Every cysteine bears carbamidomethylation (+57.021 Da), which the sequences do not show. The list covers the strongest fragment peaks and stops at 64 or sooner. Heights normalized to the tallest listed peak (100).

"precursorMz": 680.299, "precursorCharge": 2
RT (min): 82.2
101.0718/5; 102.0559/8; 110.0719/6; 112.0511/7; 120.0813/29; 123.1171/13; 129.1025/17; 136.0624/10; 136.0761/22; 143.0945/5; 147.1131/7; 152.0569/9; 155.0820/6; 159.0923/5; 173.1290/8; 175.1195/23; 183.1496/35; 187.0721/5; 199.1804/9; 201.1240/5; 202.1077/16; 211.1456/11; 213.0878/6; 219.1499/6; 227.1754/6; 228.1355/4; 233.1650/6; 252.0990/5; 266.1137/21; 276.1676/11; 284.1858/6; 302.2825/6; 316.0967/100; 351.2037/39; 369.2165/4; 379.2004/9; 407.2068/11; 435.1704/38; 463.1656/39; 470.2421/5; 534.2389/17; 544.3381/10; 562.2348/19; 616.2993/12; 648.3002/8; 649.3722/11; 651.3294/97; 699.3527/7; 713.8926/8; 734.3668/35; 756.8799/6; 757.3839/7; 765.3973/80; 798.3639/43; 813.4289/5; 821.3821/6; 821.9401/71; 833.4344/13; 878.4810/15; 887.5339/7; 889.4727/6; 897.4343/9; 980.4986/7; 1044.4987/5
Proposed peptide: [-17.0265]-QGM[+15.9949]FVM[+15.9949]PFMTR
Posterior probability: 0.99
Formula: C60H90N14O16S3
Theoretical neutral mass: 1358.5821 Da
Explained intensity: 47%
Backbone bonds with an ion: 7 of 10
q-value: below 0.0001
Protein match: Photosystem II CP47 reaction center protein (psbB, D1J718)
Order not shown by the fragments: Q1-M3, P7-F8
Annotated peaks: y1 175.1195, y2 276.1676, y3 407.2068, y5 651.3294, y6 798.3639, y7 897.4343, y8 1044.4987, b3 316.0967, b4 463.1656, b5 562.2348, y6-CH4SO 734.3668, y7-CH4SO 833.4344, y8-CH4SO 980.4986, b3-CH4SO 252.0990, a4 435.1704, a5 534.2389, p-CH4SO++ 648.3002, imm(Q) 101.0718, imm(F) 120.0813

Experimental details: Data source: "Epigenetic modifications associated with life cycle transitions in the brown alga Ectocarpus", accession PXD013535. Biological source: Ectocarpus siliculosus. Digestion protease: trypsin. Fragmentation: HCD; instrument: Q Exactive HF-X.